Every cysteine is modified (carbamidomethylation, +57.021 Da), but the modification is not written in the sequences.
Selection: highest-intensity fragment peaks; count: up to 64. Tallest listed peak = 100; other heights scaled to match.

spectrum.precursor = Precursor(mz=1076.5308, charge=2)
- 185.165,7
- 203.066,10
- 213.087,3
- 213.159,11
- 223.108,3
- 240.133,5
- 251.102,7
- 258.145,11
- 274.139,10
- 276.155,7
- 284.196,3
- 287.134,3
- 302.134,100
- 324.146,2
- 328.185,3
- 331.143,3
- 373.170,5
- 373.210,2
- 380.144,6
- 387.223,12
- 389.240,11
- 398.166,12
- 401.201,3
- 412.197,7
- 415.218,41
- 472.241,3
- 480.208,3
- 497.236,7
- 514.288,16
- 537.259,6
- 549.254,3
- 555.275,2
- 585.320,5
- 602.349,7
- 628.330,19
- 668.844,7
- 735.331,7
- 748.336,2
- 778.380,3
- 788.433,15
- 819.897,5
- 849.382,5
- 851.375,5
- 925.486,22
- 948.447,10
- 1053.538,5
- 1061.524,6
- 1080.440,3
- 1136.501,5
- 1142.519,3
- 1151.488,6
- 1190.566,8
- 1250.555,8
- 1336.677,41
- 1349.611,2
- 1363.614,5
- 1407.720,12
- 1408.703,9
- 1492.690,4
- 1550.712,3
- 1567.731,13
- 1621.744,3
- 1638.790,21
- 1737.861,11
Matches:
  SDVIVACAPWQHWNVLEK	near certain
PTMs: only the fixed ones
Chemical formula: C98H146N26O27S
Matched intensity: 73%
Bond coverage: 13 of 17
Source protein: Integrin alpha-IIb (ITGA2B, P08514)
Location: 132-149
Assigned peaks: b3 at 302.134 | y10 at 1336.677 | b4 at 415.218 | y7 at 925.486 | y13 at 1638.790 | b5 at 514.288 | y6 at 788.433 | y12 at 1567.731 | y11 at 1407.720 | a4 at 387.223 | y3 at 389.240 | y14 at 1737.861 | int(VI) at 213.159 | y2-H2O at 258.145 | a3 at 274.139 | b2 at 203.066 | y5 at 602.349 | int(VI-CO) at 185.165 | int(PWQ) at 412.197 | y10^2+ at 668.844 | int(PWQHW) at 735.331 | y2 at 276.155 | int(HWNV) at 537.259 | int(PWQHWN) at 849.382 | y8 at 1053.538 | b6 at 585.320 | y13^2+ at 819.897 | int(DVI) at 328.185 | int(VAC) at 331.143 | b13 at 1550.712 | y13-NH3 at 1621.744 | int(PWQH) at 549.254 | int(IVA) at 284.196 | int(HW) at 324.146

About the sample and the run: Species sampled: Homo sapiens. Experimental condition: clinical group: rheumatoid arthritis; material: CD14+ monocytes; treatment: tocilizumab; time: 4 months; method: LC-MS/MS Q Exactive. The fragments were produced by HCD.